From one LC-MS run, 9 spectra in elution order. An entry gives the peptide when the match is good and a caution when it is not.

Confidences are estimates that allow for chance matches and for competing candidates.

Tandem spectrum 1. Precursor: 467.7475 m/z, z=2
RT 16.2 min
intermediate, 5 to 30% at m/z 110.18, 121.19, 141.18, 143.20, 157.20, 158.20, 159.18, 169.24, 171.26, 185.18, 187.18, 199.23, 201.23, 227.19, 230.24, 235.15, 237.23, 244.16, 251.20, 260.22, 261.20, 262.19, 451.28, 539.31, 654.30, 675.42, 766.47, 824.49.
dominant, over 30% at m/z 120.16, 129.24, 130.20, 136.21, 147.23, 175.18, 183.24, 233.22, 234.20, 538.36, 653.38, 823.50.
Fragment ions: none made
Possible identities: none found

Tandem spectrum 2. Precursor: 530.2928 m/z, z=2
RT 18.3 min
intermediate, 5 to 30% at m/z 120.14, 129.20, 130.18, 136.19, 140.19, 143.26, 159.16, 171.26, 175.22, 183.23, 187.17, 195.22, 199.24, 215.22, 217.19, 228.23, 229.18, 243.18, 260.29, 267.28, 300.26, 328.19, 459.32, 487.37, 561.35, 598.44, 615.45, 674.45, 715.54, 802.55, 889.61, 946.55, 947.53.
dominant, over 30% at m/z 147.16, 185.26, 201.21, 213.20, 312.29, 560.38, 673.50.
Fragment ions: 143.26 [a2+], 171.26 [b2+], 175.22 [y1+], 459.32 [y4+], 560.38 [y5+], 561.35 [y5+ iso1], 673.50 [y6+], 674.45 [y6+ iso1], 802.55 [y7+], 889.61 [y8+], 946.55 [y9+], 947.53 [y9+ iso1]
Possible identities:
* LGSELTGNLR (prob. 0.98)
Bonds covered: 7 of 9 | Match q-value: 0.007 | Order not fixed by the main ion series: G7-L9

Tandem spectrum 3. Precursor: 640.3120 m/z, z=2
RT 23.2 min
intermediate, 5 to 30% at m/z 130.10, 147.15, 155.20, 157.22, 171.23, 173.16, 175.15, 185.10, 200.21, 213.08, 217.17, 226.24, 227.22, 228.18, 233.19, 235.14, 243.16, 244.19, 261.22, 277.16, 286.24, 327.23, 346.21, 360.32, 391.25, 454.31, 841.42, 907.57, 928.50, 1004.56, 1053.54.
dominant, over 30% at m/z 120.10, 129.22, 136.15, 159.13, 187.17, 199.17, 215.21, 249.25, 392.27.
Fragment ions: none made
Possible identities: none found

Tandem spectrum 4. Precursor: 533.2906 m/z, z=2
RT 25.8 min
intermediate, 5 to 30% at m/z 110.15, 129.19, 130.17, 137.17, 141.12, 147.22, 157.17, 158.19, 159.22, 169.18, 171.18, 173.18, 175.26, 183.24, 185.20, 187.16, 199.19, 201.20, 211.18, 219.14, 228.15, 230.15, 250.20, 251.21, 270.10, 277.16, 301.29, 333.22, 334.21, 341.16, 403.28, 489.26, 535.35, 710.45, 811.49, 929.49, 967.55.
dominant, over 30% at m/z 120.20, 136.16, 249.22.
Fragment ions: none made
Possible identities: unknown

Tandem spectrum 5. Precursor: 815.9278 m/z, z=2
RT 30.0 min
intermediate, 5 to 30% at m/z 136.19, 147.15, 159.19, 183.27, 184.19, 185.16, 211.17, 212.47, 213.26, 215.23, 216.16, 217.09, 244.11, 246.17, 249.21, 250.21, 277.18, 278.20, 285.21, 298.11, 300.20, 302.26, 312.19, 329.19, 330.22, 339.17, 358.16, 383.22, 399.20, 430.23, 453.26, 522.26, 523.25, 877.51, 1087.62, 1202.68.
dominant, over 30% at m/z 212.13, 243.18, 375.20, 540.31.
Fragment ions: 147.15 [y1+], 215.23 [a2+], 243.18 [b2+], 246.17 [y2+], 302.26 [a3+], 312.19 [b3-H2O+], 330.22 [b3+], 877.51 [y8+], 1087.62 [y10+], 1202.68 [y11+]
Possible identities:
* IESVDPINTDTSIVK (prob. 0.95)
Bonds covered: 7 of 14 | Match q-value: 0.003 | Order not fixed by the main ion series: I1-E2, P6-I7, N8-I13

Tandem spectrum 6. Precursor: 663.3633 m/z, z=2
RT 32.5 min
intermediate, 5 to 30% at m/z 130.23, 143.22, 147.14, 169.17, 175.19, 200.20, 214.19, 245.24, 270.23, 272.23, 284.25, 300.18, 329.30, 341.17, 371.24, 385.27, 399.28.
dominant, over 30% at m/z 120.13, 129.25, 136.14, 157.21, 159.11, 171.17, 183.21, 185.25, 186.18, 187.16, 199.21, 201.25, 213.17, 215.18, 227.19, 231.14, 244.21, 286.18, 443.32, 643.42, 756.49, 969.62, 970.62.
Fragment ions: 157.21 [y1-H2O+], 159.11 [a2+], 169.17 [b2-H2O+], 175.19 [y1+], 187.16 [b2+], 244.21 [b3+], 272.23 [y2+], 329.30 [y3+], 443.32 [y5+], 643.42 [y7+], 756.49 [y8+], 969.62 [y10+], 970.62 [y10+ iso1]
Possible identities:
* DAGINVISIGGGPR (prob. 0.99)
Bonds covered: 9 of 13 | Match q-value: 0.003 | Order not fixed by the main ion series: D1-A2, N5-V6, S8-I9

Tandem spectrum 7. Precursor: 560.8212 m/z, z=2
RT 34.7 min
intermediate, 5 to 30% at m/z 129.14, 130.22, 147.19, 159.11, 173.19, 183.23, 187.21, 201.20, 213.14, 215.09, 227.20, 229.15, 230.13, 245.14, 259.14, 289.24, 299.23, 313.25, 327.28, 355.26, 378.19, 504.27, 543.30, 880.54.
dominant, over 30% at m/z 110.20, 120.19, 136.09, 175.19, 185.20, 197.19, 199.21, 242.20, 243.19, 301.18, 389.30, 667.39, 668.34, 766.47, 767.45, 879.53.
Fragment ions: none made
Possible identities: unidentified

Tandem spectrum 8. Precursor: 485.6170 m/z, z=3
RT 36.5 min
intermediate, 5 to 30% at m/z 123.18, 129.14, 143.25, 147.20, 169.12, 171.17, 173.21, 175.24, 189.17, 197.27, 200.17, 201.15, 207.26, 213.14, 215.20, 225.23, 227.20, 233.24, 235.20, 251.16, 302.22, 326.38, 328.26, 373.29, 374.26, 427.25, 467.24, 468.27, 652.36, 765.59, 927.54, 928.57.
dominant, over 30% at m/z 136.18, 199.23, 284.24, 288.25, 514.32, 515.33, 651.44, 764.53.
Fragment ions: 136.18 [immonium Y], 175.24 [y1+], 199.23 [a2+], 227.20 [b2+], 288.25 [y2+], 326.38 [y5++], 328.26 [b3+], 514.32 [y4+], 515.33 [y4+ iso1], 651.44 [y5+], 652.36 [y5+ iso1], 764.53 [y6+], 765.59 [y6+ iso1], 927.54 [y7+], 928.57 [y7+ iso1]
Possible identities:
* LITSLYLHPEIR (prob. 0.99)
Bonds covered: 8 of 11 | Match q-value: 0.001 | Order not fixed by the main ion series: S4-L5, P9-E10

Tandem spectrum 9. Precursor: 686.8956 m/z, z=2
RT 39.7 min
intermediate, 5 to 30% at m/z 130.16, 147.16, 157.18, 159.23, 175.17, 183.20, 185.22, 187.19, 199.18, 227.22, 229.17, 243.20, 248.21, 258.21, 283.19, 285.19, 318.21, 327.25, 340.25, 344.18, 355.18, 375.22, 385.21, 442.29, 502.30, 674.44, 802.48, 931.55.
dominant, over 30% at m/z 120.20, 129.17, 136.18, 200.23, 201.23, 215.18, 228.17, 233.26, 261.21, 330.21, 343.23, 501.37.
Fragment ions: 129.17 [y1-H2O+], 147.16 [y1+], 233.26 [a2+], 243.20 [b2-H2O+], 248.21 [y2+], 261.21 [b2+], 318.21 [b3+], 330.21 [y3-NH3+], 501.37 [y5+], 502.30 [y5+ iso1]
Possible identities:
* FLGVQVIDPGVTK (prob. 0.75)

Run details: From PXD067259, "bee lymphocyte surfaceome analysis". Derived from Apis mellifera. Proteins were proteolysed with trypsin. The peptide ions were fragmented by HCD; the mass spectrometer was Orbitrap Exploris 240. Fragment m/z values are accurate only to about 0.5.